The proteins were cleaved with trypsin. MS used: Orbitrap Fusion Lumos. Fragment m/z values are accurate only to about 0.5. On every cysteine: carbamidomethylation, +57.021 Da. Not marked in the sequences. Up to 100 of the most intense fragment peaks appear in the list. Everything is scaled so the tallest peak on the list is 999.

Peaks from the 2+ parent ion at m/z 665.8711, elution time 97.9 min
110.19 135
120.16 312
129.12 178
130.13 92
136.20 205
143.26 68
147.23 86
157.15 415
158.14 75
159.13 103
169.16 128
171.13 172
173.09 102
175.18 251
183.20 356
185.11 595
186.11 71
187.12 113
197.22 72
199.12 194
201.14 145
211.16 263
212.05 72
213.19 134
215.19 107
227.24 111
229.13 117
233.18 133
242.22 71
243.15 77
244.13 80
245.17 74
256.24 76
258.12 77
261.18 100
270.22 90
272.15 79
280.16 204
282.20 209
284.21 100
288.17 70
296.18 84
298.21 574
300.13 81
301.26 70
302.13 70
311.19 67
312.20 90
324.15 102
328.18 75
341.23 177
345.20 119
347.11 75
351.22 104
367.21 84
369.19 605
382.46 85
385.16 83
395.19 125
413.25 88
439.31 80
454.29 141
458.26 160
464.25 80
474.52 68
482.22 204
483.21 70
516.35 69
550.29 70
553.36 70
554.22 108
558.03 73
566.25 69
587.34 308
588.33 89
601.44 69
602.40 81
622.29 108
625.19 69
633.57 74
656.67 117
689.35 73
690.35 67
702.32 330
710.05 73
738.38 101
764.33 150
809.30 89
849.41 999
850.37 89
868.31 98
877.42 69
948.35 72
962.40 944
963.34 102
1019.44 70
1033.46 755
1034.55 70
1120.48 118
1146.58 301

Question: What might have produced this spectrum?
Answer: SPLALFDELGLR
Confidence: very high

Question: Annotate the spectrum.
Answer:
120.16: Imm-F
157.15: a2
175.18: y1
185.11: b2
270.22: a3 or y2-18
280.16: b3-18
288.17: y2
298.21: b3
328.18: y3-17
341.23: a4
345.20: y3
351.22: b4-18
369.19: b4
454.29: a5
458.26: y4
464.25: b5-18
482.22: b5
483.21: b5 M+1
587.34: y5
588.33: y5 M+1
622.29: y11(2+)
702.32: y6
849.41: y7
850.37: y7 M+1
962.40: y8
963.34: y8 M+1
1033.46: y9
1034.55: y9 M+1
1146.58: y10

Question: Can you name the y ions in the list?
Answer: y1, y2, y3, y4, y5, y6, y7, y8, y9, y10 and y11.

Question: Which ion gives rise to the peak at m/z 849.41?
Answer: The peak at m/z 849.41 is y7: the last 7 residues (FDELGLR), charge 1+.

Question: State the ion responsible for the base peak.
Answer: You are looking at y7 at m/z 849.41, which corresponds to the last 7 residues (FDELGLR), charge 1+.

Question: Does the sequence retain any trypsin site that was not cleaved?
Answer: Missed sites: 0.